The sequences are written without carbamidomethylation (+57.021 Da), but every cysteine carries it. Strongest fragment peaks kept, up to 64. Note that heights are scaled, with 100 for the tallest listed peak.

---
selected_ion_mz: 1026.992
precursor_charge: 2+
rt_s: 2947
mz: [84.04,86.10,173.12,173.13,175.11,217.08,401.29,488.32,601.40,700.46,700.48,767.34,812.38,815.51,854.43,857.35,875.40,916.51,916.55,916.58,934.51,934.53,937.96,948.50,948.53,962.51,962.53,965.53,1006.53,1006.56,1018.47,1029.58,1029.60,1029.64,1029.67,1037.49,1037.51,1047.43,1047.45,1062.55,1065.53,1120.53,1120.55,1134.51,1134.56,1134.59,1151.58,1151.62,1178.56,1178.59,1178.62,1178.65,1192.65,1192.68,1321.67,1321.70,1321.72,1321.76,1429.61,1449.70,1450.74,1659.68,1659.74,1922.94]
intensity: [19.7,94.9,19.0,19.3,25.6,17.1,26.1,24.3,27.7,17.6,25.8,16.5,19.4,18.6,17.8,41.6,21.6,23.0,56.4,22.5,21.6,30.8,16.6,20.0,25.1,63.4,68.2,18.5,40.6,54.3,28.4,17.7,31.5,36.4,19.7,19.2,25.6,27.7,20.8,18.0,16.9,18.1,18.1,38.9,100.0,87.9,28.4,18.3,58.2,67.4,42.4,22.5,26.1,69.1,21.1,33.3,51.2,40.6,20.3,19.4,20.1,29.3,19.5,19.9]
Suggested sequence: TDNSQGEEYLTDVLSILR
How sure: 90%
Modifications: none
Formula: C87H141N23O34
Calculated mass: 2052.0011 Da
Bond coverage: 10 of 17
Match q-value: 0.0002
From protein: Bifunctional protein GlmU (glmU, A0ABM9H5W8)
Species: Streptomyces globisporus
Residues whose order the peaks leave open: T1-D2, N3-E7, I16-R18
Assigned peaks: 84.04 = immonium E-H2O | 86.10 = immonium L/I | 217.08 = b2 | 401.29 = y3 | 488.32 = y4 | 601.40 = y5 | 700.48 = y6 | 815.51 = y7 | 916.55 = y8 | 1018.47 = parent-NH3²⁺ | 1029.64 = y9 | 1192.68 = y10 | 1321.72 = y11

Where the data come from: Species of origin: Streptomyces globisporus. Sample conditions: material: mycelium; setting: rhizosphere isolate of wild medicinal plants; medium: ISP-4 broth; time: 3 days growth; extract: intracellular proteins, tryptic digest. enzyme=trypsin. Spectra were acquired on TripleTOF 5600.